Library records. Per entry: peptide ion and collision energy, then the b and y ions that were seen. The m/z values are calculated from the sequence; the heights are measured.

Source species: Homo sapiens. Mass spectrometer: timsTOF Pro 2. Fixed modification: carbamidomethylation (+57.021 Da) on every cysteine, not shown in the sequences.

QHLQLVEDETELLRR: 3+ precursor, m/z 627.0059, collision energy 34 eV
279.198	59	y4²⁺
379.209	79	b3
458.764	67	y7²⁺
507.267	63	b4
557.388	83	y4
580.799	43	y9²⁺
620.352	35	b5
630.333	58	y10²⁺
686.431	40	y5
686.875	52	y11²⁺
750.904	66	y12²⁺
787.478	51	y6
807.446	100	y13²⁺
1031.548	30	y8
1160.591	7	y9

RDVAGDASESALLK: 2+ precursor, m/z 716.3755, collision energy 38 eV
260.197	11	y2
272.135	46	b2
373.281	31	y3
442.241	36	b4
444.318	27	y4
499.262	30	b5
531.350	30	y5
614.289	100	b6
660.393	31	y6
685.326	41	b7
747.425	28	y7
772.358	60	b8
818.462	33	y8
901.401	78	b9
988.433	50	b10
1059.470	30	b11
1061.547	21	y11
1160.616	31	y12
1172.554	44	b12
1275.643	24	y13
1285.638	50	b13

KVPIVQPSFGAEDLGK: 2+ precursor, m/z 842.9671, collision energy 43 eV
317.218	55	y3
432.245	79	y4
537.376	52	b5
632.325	53	y6
665.434	80	b6
689.346	42	y7
762.487	65	b7
836.415	59	y8
923.447	56	y9
996.588	64	b9
1020.500	74	y10
1053.609	23	b10
1124.646	9	b11
1148.558	100	y11
1247.627	80	y12
1253.689	38	b12
1360.711	46	y13
1368.716	34	b13
1457.763	10	y14
1481.800	56	b14
1556.832	49	y15

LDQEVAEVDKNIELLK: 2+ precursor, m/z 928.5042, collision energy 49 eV
357.177	61	b3
486.219	100	b4
502.324	19	y4
585.288	25	b5
615.408	39	y5
656.325	43	b6
729.451	29	y6
785.368	31	b7
857.545	32	y7
884.436	18	b8
972.572	14	y8
1071.641	41	y9
1127.558	43	b10
1200.683	19	y10
1241.601	48	b11
1271.721	57	y11
1354.685	28	b12
1370.789	41	y12
1483.728	44	b13

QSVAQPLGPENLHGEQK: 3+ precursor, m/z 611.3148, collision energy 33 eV
404.214	23	y3
461.235	56	y4
554.773	44	y10²⁺
598.294	89	y5
611.315	7	b6
659.841	100	y12²⁺
711.378	41	y6
954.464	44	y8
1108.538	17	y10
1318.675	30	y12

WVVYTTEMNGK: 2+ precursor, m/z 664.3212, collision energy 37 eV
286.155	25	b2
385.223	43	b3
449.218	91	y4
548.287	70	b4
578.260	99	y5
780.356	60	y7
879.425	52	b7
943.419	83	y8
1042.487	91	y9
1141.556	100	y10

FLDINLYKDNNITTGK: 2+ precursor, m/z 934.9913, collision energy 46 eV
305.182	33	y3
376.187	35	b3
406.230	53	y4
489.271	46	b4
633.357	100	y6
716.398	22	b6
747.400	67	y7
862.427	52	y8
879.461	48	b7
990.521	58	y9
1153.585	33	y10
1350.669	36	b11
1380.712	34	y12
1463.753	35	b12

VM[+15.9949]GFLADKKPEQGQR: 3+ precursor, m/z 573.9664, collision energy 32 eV
309.154	58	y5²⁺
357.680	64	y6²⁺
485.775	76	y8²⁺
488.258	56	y4
543.289	68	y9²⁺
552.299	80	b10²⁺
578.807	100	y10²⁺
635.349	98	y11²⁺
709.361	73	b13²⁺
714.353	41	y6
737.394	69	y13²⁺
750.349	50	b7
810.912	93	y14²⁺
842.448	53	y7
878.444	38	b8
970.543	51	y8
1085.570	49	y9

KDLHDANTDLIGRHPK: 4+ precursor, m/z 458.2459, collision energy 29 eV
244.166	93	y2
494.272	61	b4
505.731	86	b9²⁺
518.799	66	y9²⁺
537.326	34	y4
575.820	100	y10²⁺
594.347	44	y5
609.299	85	b5
611.339	80	y11²⁺
668.852	61	y12²⁺
680.336	71	b6
707.431	64	y6
725.376	73	b13²⁺
794.379	34	b7
820.515	51	y7
935.542	78	y8
1036.590	32	y9

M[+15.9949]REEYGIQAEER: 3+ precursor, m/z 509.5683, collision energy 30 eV
252.624	31	y4²⁺
281.618	46	b4²⁺
304.162	30	y2
373.196	26	y6²⁺
391.661	23	b6²⁺
433.204	27	y3
504.241	36	y4
547.750	36	b9²⁺
562.229	25	b4
632.300	100	y5
690.331	24	y11²⁺
725.292	24	b5
745.384	17	y6
782.314	95	b6
802.405	27	y7
895.398	45	b7
1023.456	14	b8